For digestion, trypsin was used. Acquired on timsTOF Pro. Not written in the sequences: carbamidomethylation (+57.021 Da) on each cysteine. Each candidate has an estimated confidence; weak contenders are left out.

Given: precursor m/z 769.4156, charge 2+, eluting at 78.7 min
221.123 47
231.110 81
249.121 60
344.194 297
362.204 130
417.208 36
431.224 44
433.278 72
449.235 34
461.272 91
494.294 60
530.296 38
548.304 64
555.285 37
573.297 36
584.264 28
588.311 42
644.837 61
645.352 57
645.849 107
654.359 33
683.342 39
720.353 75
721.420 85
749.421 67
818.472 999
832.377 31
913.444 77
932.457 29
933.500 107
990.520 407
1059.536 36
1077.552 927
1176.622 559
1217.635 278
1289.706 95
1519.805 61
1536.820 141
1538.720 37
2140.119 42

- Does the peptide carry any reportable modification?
  No reportable modification.

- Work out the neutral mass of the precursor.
  A neutral mass of 1536.817 Da follows from (m/z − 1.00728) × 2.

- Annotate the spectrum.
  231.11: b2-18, 249.12: b2, 344.19: b3-18, 362.20: b3, 433.28: a4, 461.27: b4, 494.29: y4, 530.30: b5-18, 548.30: b5, 573.30: int PGGLFT, 645.35: y13^2, 720.35: b7, 721.42: y7, 818.47: y8, 913.44: b10-18, 933.50: y9, 990.52: y10, 1059.54: y11-18, 1077.55: y11, 1176.62: y12, 1289.71: y13

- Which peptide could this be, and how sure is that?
  FTIVSGDPGGLFTVK
Certainty: 99%

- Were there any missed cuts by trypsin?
  Missed sites: 0.

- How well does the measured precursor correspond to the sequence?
  Taking 769.4167 as the calculated m/z, the error equals -1.4 ppm.